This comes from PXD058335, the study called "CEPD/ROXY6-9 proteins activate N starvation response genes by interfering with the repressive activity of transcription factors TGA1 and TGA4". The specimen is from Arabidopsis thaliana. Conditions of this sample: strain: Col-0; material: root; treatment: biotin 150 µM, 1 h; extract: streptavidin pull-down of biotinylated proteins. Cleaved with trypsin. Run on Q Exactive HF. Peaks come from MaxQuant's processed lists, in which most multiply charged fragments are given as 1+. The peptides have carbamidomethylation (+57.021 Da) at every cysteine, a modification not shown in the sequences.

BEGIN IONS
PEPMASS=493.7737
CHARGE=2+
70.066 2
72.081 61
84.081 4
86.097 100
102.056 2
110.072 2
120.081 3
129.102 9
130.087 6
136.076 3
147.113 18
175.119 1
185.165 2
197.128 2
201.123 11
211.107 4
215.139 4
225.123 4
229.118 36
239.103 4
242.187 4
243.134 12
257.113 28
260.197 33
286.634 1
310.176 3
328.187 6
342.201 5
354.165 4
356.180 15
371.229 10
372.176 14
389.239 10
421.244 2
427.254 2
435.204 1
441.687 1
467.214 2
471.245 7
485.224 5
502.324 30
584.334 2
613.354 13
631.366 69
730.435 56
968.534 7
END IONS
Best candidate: (fo)-DIVELELK
ID confidence: 0.85
Runners-up: n/a
Matched intensity: 92% | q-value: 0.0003 | Measured neutral mass: 985.533 Da
Annotated peaks: 147.113 = y_1 | 260.197 = y_2 | 389.239 = y_3 | 502.324 = y_4 | 631.366 = y_5 | 730.435 = y_6 | 257.113 = b_2 | 356.180 = b_3 | 485.224 = b_4 | 129.102 = y_1-18 | 130.087 = y_1-17 | 242.187 = y_2-18 | 371.229 = y_3-18 | 613.354 = y_5-18 | 239.103 = b_2-18 | 467.214 = b_4-18 | 229.118 = a_2 | 328.187 = a_3 | 215.139 = internal-EL-28 | 225.123 = internal-EL-18 | 243.134 = internal-EL | 342.201 = internal-IVE | 354.165 = internal-ELE-18 | 372.176 = internal-ELE | 471.245 = internal-VELE | 72.081 = Imm-V | 84.081 = Imm-K-17 | 86.097 = Imm-L/I | 102.056 = Imm-E